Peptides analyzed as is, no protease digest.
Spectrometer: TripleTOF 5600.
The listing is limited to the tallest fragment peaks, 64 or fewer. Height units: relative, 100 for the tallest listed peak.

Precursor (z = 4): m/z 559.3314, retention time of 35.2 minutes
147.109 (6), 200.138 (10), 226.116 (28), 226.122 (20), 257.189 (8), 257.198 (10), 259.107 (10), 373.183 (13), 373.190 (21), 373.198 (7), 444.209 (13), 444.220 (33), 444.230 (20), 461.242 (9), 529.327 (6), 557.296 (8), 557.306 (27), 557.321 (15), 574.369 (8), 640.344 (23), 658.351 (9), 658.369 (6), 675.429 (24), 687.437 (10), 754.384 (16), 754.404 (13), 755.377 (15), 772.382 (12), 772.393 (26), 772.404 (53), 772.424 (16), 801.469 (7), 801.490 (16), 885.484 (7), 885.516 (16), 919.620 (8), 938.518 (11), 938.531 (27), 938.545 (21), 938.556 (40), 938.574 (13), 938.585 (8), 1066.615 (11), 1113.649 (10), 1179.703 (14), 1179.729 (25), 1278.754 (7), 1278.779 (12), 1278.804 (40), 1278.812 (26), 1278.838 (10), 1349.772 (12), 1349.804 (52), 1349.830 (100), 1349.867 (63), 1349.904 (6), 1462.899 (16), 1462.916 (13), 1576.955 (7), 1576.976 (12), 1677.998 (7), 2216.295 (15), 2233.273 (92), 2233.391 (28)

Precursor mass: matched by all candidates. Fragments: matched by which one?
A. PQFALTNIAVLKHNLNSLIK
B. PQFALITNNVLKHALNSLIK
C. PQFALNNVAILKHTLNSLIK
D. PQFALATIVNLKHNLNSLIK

The answer is PQFALTNIAVLKHNLNSLIK, option A. Counting the matched b and y ions gives 20 for A, 11 for B, 8 for C and 12 for D.

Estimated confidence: confident, 99%
Peak assignments:
y1: 147.109
y5: 574.369
y6: 687.437
y7: 801.490
y8: 938.545
y9: 1066.615
y10: 1179.729
y11: 1278.779
y12: 1349.830
y12++: 675.429
y13: 1462.916
y14: 1576.955
y15: 1677.998
b2: 226.116
b3: 373.190
b4: 444.220
b5: 557.306
b6: 658.351
b7: 772.404
b8: 885.484
y5-NH3: 557.321
b6-H2O: 640.344
b7-H2O: 754.384
b7-NH3: 755.377
b9-H2O: 938.518
b12-H2O: 1278.754